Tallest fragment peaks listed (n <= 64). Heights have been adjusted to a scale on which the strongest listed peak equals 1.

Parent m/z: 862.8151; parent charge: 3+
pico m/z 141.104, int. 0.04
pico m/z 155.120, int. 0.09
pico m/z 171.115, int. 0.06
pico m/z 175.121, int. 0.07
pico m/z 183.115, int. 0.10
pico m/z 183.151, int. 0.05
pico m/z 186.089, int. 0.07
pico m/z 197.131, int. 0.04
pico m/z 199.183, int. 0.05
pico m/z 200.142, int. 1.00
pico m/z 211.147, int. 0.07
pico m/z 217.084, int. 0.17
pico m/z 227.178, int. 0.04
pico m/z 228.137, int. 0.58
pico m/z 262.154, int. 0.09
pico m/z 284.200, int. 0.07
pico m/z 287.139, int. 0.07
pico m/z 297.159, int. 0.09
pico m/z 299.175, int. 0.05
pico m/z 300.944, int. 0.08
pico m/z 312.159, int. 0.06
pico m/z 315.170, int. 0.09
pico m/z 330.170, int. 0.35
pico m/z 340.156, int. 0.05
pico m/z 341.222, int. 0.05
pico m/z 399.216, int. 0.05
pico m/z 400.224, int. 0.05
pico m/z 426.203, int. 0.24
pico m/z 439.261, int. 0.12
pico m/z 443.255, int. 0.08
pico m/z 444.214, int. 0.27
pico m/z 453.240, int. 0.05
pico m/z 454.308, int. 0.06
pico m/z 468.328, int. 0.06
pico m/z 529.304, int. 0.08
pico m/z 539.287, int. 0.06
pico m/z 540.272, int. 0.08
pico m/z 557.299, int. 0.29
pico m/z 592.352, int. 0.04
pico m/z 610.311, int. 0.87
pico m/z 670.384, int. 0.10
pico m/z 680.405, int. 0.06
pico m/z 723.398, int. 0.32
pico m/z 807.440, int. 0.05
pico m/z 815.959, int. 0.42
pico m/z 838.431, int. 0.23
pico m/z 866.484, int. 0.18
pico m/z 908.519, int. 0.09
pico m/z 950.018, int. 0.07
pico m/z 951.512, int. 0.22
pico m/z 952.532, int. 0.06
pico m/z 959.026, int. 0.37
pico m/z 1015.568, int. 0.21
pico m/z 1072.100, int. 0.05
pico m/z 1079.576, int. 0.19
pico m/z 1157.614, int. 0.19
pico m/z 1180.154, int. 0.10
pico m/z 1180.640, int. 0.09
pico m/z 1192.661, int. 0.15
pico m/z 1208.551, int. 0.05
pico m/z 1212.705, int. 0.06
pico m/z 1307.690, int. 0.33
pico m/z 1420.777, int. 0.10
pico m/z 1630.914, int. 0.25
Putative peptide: NISELIGQTPLIDLQLDIPNHSR, 99%
PTMs: none
Theoretical neutral mass: 2585.3813 Da
Precursor error: +16.3 ppm
Intensity explained: 88%
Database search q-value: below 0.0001
Stretches of unproven order: N1-I2, G7-Q8, P10-L11, P19-N20
Assignments: 171.115 internal-IG, 175.121 y1, 183.151 internal-PL-CO, 186.089 internal-GQ, 199.183 internal-LI-CO, 200.142 a2, 211.147 internal-PL, 217.084 internal-SE, 227.178 internal-LI, 228.137 b2, 262.154 y2, 284.200 internal-LIG, 287.139 internal-GQT, 297.159 b3-H2O, 299.175 internal-IGQ, 312.159 internal-ISE-H2O, 315.170 b3, 330.170 internal-ISE, 399.216 y3, 400.224 internal-IGQT, 426.203 b4-H2O, 439.261 internal-PLID, 443.255 internal-ISEL, 444.214 b4, 529.304 a5, 539.287 b5-H2O, 540.272 b5-NH3, 557.299 b5, 610.311 y5, 670.384 b6, 680.405 internal-PLIDLQ, 723.398 y6, 807.440 y14-NH3++, 815.959 y14++, 838.431 y7, 866.484 y15++, 950.018 y17-H2O++, 951.512 y8, 959.026 y17++, 1015.568 y18++, 1072.100 y19++, 1079.576 y9, 1180.154 y21++, 1192.661 y10, 1307.690 y11, 1420.777 y12, 1630.914 y14

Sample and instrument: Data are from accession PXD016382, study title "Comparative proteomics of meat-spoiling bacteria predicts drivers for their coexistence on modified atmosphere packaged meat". Sample details: material: bacterial cells; medium: meat simulation medium; time: exponential growth phase. Proteins were cut into peptides with trypsin. Instrument: Q Exactive HF-X (fragmentation by HCD).